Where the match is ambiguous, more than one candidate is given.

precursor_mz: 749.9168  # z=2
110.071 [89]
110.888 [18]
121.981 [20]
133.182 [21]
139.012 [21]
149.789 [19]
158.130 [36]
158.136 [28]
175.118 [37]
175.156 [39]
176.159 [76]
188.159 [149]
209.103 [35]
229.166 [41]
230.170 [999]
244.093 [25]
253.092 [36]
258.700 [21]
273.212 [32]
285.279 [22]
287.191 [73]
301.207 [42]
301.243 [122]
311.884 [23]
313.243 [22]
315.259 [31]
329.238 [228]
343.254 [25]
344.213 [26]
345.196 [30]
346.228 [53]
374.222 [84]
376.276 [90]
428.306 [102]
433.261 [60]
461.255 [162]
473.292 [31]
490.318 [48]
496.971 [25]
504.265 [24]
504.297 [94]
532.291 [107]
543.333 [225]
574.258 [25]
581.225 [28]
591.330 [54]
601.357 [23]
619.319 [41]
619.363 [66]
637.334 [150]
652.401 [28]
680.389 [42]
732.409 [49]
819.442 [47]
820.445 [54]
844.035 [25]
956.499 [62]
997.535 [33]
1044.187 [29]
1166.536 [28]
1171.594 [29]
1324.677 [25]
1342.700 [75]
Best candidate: (tmt)-VVDHAEENK(tmt)
Reliability: high
Molecular formula: C59[13C]8H109N15[15N]2O21
Theoretical neutral mass: 1497.8193 Da
Mass error: -0.2 ppm
Intensity explained: 49%
Protein match: Rho GTPase-activating protein 29 (ARHGAP29, Q52LW3)
Location: 828-836
Precursor neutral mass: 1497.819 Da
Interpreted peaks: 230.17 intact tag | 329.24 b1 | 543.33 b3 | 301.24 a1 | 428.31 b2 | 376.28 y1 | 110.07 immonium H | 619.36 y3 | 956.50 y6 | 490.32 y2 | 819.44 y5 | 680.39 b4 | 473.29 y2-NH3 | 652.40 a4

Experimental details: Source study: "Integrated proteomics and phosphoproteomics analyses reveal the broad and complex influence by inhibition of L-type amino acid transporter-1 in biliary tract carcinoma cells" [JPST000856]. Origin (species): Homo sapiens. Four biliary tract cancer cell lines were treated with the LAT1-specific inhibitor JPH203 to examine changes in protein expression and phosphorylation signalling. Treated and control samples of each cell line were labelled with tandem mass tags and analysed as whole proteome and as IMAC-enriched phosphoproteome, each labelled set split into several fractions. Sample conditions: strain: KKU-213; material: biliary tract cancer cells; extract: whole proteome. The proteins were cleaved with trypsin. Recorded on Q Exactive.